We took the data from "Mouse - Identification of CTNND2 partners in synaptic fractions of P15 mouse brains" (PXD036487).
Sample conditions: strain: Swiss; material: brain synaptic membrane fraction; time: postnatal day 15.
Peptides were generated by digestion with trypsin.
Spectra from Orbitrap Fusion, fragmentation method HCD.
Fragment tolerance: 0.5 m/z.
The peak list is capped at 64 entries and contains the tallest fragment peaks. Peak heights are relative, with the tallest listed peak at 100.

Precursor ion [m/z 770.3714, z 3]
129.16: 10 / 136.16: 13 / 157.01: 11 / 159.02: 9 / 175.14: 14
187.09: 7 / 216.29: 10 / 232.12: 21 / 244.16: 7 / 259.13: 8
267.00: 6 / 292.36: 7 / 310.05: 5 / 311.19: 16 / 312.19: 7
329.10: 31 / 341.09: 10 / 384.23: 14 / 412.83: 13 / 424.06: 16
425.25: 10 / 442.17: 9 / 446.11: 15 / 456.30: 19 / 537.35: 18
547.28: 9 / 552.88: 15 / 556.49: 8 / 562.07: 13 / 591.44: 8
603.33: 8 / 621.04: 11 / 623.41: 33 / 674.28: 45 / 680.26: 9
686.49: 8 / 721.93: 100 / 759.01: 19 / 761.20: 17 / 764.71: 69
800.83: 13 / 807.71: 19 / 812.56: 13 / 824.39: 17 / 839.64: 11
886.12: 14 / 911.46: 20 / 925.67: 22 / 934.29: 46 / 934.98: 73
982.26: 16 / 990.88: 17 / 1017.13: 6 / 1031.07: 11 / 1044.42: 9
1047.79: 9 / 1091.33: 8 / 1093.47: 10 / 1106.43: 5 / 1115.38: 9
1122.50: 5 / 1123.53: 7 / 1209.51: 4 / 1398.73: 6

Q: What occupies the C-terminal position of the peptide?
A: R, that is, arginine.

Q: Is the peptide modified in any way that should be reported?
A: No modifications to list.

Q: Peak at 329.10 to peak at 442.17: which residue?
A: The distance between the peaks is 113.07, which fits the residue mass of leucine or isoleucine (L/I), 113.08.

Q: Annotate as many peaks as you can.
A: 175.14 = y1 +R; 232.12 = y2 +G; 446.11 = y4 +VD; 292.36 = y5^2 +H; 384.23 = y7^2 +PS; 824.39 = y8 +G; 412.83 = y8^2; 556.49 = y11^2 +EAS; 621.04 = y12^2 +E; 552.88 = y16^3; 886.12 = y17^2 +D; 934.29 = y18^2 +P; 623.41 = y18^3; 990.88 = y19^2 +L; 1047.79 = y20^2 +L; 1091.33 = y21^2 +S; 329.10 = b3 +QSL; 442.17 = b4 +L; 157.01 = y1-18; 1093.47 = y11-18; 311.19 = b3-18; 456.30 = b8^2 or y9^2; 911.46 = y9 or b8

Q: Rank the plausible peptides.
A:
1. QSLLPDKEGTEEASGPSHVDGR, 99%

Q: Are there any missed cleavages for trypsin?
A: 1 (after K7).